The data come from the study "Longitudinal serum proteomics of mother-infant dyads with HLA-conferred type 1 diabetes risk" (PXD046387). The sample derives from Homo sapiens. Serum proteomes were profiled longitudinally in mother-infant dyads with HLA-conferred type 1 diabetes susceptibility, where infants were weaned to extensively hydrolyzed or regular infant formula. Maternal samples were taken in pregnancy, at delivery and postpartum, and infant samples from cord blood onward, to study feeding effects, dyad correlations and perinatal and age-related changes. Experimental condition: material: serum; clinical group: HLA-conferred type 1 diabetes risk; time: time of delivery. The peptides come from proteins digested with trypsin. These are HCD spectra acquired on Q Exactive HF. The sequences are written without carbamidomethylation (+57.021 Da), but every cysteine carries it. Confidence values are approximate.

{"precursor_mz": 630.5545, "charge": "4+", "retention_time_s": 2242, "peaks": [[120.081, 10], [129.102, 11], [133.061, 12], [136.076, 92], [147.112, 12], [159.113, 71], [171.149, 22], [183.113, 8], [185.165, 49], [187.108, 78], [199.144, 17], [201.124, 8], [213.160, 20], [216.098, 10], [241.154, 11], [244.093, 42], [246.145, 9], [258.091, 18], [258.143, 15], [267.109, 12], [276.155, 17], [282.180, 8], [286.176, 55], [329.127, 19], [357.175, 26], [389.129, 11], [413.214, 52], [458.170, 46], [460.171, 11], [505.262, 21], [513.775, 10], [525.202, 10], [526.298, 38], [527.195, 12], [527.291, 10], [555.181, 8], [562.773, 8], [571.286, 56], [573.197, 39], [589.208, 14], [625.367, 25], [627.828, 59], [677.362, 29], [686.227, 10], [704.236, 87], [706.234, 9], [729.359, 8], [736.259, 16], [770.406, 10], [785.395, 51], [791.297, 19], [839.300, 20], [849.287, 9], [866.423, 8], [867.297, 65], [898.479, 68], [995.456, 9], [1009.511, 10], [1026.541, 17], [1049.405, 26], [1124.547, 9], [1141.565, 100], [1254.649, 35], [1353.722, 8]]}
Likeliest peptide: MPCAEDYLSVVLN(+0.98)QLCVLHEK, confident
Formula: C109H175N27O35S3
Monoisotopic mass: 2518.1906 Da
Error: -0.7 ppm
Backbone bonds with an ion: 17 of 20
From protein: Albumin (ALB, P02768)
Organism: Homo sapiens
Neutral mass: 2518.189 Da
Identified fragments: {"147.112": "y(1)", "276.155": "y(2)", "413.214": "y(3)", "526.298": "y(4)", "625.367": "y(5)", "785.395": "y(6)", "898.479": "y(7)", "1026.541": "y(8)", "513.775": "y(8)++", "1141.565": "y(9)", "571.286": "y(9)++", "1254.649": "y(10)", "627.828": "y(10)++", "1353.722": "y(11)", "677.362": "y(11)++", "770.406": "y(13)++", "389.129": "b(3)", "460.171": "b(4)", "589.208": "b(5)", "704.236": "b(6)", "867.297": "b(7)", "129.102": "y(1)-H2O", "258.143": "y(2)-H2O", "1009.511": "y(8)-NH3", "505.262": "y(8)-NH3++", "1124.547": "y(9)-NH3", "562.773": "y(9)-NH3++", "686.227": "b(6)-H2O", "849.287": "b(7)-H2O", "1049.405": "b(9)-H2O", "839.300": "a(7)", "159.113": "internal-SV-CO", "171.149": "internal-VV-CO", "183.113": "internal-LS-H2O", "185.165": "internal-VL-CO", "187.108": "internal-SV", "199.144": "internal-VV", "201.124": "internal-LS", "213.160": "internal-VL", "216.098": "internal-N(+0.98)Q-CO", "244.093": "internal-N(+0.98)Q", "258.091": "internal-PC", "267.109": "internal-HE", "286.176": "internal-SVV", "329.127": "internal-PCA", "357.175": "internal-LN(+0.98)Q", "458.170": "internal-PCAE", "573.197": "internal-PCAED", "736.259": "internal-PCAEDY", "136.076": "Imm-Y"}